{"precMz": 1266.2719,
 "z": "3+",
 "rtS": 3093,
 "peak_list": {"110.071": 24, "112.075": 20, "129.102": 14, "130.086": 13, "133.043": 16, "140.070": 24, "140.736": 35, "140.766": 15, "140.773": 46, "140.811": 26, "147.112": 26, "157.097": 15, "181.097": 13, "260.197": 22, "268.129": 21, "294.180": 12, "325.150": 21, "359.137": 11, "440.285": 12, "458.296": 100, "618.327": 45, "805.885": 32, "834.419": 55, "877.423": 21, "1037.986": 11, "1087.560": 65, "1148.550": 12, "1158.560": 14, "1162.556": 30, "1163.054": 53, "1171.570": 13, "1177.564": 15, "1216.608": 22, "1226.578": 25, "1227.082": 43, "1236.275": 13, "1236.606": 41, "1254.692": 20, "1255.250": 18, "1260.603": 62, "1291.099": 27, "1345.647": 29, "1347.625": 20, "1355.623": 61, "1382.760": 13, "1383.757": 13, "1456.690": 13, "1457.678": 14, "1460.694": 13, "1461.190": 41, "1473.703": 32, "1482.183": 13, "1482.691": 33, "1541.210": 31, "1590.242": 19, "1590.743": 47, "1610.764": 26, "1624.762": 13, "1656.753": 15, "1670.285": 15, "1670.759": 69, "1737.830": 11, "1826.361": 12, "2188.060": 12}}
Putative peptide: [+42.0106]-PQGPQQRPPLLQQC[+57.0215]C[+57.0215]NELHQEEPLC[+57.0215]VC[+57.0215]PTLK, 0.99
Modified residues: acetylation on the N-terminus, carbamidomethylation on C14, carbamidomethylation on C15, carbamidomethylation on C25 and carbamidomethylation on C27
Elemental formula: C160H258N48O51S4
Calculated monoisotopic mass: 3795.7953 Da
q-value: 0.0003
Measured neutral mass: 3795.794 Da
Order not shown by the fragments: P4-R7, P8-L11, Q13-L18, P23-L24, C25-V26, P28-T29
Explained peaks: y1 (147.112); y2 (260.197); y4 (458.296); y5 (618.327); y7 (877.423); y9 (1087.560); y10 (1216.608); y11 (1345.647); y12 (1473.703); y13 (1610.764); y13^2+ (805.885); y24^2+ (1482.183); b1 (140.070); b2 (268.129); b3 (325.150); b7 (834.419); b11 (1254.692); b12 (1382.760); b19^2+ (1162.556); b20^2+ (1226.578); b21^2+ (1291.099); b22^2+ (1355.623); b24^2+ (1460.694); b26^2+ (1590.242); y1-18 (129.102); y1-17 (130.086); y4-18 (440.285); y12-17 (1456.690); a1 (112.075); parent-17^3+ (1260.603); int. C[+57.0215]PT (359.137); imm(H) (110.071); imm(C(cam)) (133.043); b19^2+ 13C (1163.054); b20^2+ 13C (1227.082); b12 13C (1383.757); b24^2+ 13C (1461.190); y24^2+ 13C (1482.691); b26^2+ 13C (1590.743)

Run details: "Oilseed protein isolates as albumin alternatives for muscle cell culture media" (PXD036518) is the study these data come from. Sample details: organism: Brassica napus; material: rapeseed protein isolate; extract: alkaline extraction, acid precipitation, soluble at pH 7.2, ultrafiltration 3 kDa. Proteolysis was carried out with trypsin. Spectra from Orbitrap Exploris 480, fragmentation method HCD.